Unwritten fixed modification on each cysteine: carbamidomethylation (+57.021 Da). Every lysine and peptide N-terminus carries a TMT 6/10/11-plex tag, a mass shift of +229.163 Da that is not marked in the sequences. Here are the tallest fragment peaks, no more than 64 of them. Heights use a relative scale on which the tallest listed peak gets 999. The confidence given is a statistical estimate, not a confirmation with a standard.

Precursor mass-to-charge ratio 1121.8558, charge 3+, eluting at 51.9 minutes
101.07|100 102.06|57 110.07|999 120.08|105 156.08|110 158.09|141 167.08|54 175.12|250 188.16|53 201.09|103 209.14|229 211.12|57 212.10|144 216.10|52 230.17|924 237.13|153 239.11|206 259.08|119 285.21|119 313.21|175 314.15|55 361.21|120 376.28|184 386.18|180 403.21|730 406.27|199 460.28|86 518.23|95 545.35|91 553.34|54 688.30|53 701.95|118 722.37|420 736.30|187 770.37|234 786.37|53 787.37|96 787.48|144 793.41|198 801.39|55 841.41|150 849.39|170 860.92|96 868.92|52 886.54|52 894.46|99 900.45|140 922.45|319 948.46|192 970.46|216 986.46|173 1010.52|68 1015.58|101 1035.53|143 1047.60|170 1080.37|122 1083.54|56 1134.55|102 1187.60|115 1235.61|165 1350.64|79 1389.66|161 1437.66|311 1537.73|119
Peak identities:
175.12 → y1 +R
403.21 → y3 +NN
518.23 → y4 +D
736.30 → y6 +SM
849.39 → y7 +L
948.46 → y8 +V
1134.55 → y10 +SV
1235.61 → y11 +T
1350.64 → y12 +D
1437.66 → y13 +S
361.21 → b1 +M
770.37 → b4 +FFD
841.41 → b5 +A
970.46 → b6 +E
1083.54 → b7 +L
158.09 → y1-NH3
386.18 → y3-NH3
201.09 → int(AE)
216.10 → int(SQ)
101.07 → immonium Q
102.06 → immonium E
110.07 → immonium H
120.08 → immonium F
230.17 → tag ion
ID: MFFDAELSQM(ox)QTH(ox)VSDTSVVLSMDNNR
Certainty: 99%
Elemental formula: C138[13C]4H224N37[15N]O50S3 | Precursor error: +1.1 ppm | Intensity explained: 53% | Order not shown by the fragments: F2-D4, S8-V14, S18-V19, S22-M23

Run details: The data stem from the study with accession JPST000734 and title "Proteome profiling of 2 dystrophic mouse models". Biological source: Mus musculus. Sample details: strain: C57BL/6 background; material: tibialis anterior muscle; health: mixed: healthy and Duchenne muscular dystrophy models; multiplexed genotypes: wild type, mdx, mdx52 (3 mice each); fraction: IEF fraction 23. Enzyme: trypsin. Acquired on Q Exactive with HCD.